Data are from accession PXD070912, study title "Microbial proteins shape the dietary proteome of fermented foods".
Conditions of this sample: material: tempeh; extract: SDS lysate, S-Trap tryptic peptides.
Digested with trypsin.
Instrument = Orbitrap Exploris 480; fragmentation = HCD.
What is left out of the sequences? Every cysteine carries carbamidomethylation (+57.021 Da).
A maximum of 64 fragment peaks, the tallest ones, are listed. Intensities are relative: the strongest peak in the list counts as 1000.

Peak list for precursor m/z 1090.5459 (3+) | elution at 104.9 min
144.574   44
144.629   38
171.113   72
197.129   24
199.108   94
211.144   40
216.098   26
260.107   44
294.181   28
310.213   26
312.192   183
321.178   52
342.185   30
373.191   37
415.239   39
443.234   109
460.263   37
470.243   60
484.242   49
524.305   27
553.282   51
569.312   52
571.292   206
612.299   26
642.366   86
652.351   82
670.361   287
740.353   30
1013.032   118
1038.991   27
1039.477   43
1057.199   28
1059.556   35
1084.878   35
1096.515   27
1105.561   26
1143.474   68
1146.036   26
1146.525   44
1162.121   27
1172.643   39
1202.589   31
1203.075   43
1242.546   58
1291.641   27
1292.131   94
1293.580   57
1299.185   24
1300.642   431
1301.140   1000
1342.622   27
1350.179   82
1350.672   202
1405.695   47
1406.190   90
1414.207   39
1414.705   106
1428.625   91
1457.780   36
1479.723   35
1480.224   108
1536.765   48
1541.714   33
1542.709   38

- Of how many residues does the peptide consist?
  Residue count: 28.

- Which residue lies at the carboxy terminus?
  K, that is, lysine.

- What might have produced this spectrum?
  #1 TPLMQVPVLVDLNGNHLWVNCEQQYSSK, probability 0.99

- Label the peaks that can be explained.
  171.113 a2; 197.129 internal VP; 199.108 b2; 211.144 internal PL; 260.107 internal MQ; 294.181 b3-H2O; 310.213 internal PVL; 312.192 b3; 321.178 y3; 342.185 internal PLM; 373.191 internal LMQ; 415.239 a4; 443.234 b4; 470.243 internal PLMQ; 484.242 y4; 553.282 b5-H2O; 569.312 internal PLMQV; 571.292 b5; 612.299 y5; 642.366 a6; 652.351 b6-H2O; 670.361 b6; 740.353 y6; 1038.991 y17²⁺; 1084.878 parent-NH3³⁺; 1096.515 y18²⁺; 1143.474 y9; 1146.036 y19²⁺; 1202.589 y20²⁺; 1242.546 y10; 1291.641 y22-H2O²⁺; 1292.131 y22-NH3²⁺; 1300.642 y22²⁺; 1301.140 y22²⁺ iso1; 1350.179 y23²⁺; 1350.672 y23²⁺ iso1; 1405.695 y24-NH3²⁺; 1406.190 y24-NH3²⁺ iso1; 1414.207 y24²⁺; 1414.705 y24²⁺ iso1; 1428.625 y11; 1479.723 y25²⁺; 1480.224 y25²⁺ iso1; 1541.714 y12; 1542.709 y12 iso1

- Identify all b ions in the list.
  b2, b3, b4, b5 and b6.